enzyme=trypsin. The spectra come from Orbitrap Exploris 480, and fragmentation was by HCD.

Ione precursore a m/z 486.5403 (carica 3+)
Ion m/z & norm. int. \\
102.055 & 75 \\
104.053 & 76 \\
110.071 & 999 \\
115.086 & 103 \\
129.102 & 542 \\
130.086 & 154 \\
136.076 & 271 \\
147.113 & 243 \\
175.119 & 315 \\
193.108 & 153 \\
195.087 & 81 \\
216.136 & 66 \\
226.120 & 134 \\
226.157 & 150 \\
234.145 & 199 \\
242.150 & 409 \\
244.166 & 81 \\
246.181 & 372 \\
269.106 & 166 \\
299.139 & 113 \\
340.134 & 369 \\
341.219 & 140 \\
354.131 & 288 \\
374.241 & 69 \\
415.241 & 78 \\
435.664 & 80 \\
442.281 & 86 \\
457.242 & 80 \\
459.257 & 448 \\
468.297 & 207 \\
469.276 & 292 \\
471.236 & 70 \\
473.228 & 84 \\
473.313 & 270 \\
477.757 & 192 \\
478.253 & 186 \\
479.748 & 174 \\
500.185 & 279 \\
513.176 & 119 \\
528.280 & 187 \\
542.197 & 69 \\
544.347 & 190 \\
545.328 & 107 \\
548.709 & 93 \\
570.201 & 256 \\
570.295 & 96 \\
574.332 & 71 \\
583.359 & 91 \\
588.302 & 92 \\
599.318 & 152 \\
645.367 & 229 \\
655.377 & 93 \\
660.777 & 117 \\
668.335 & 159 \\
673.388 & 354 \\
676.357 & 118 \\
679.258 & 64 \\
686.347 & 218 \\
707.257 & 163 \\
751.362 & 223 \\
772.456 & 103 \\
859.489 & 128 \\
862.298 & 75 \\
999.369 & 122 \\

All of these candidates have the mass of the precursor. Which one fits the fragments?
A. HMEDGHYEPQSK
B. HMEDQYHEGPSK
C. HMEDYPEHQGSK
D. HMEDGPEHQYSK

The answer is A, HMEDGHYEPQSK.

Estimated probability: 0.90
Marked peaks: 102.055: E immonium | 104.053: M immonium | 110.071: H immonium | 129.102: y1-H2O | 130.086: y1-NH3 | 136.076: Y immonium | 147.113: y1 | 216.136: y2-H2O | 234.145: y2 | 269.106: b2 | 354.131: b6++ | 435.664: b7++ | 459.257: y4 | 473.228: y8++ | 500.185: b8++ | 513.176: b4 | 548.709: b9++ | 570.201: b5 | 588.302: y5 | 660.777: y11++ | 679.258: a6 | 707.257: b6 | 751.362: y6 | 999.369: b8
Probably co-isolated: KAAADAASVEAPKTK (3+), giving 457.242: b5 | 528.280: b6 | 544.347: y5 | 599.318: b7 | 673.388: y6 | 686.347: b8 | 772.456: y7 | 859.489: y8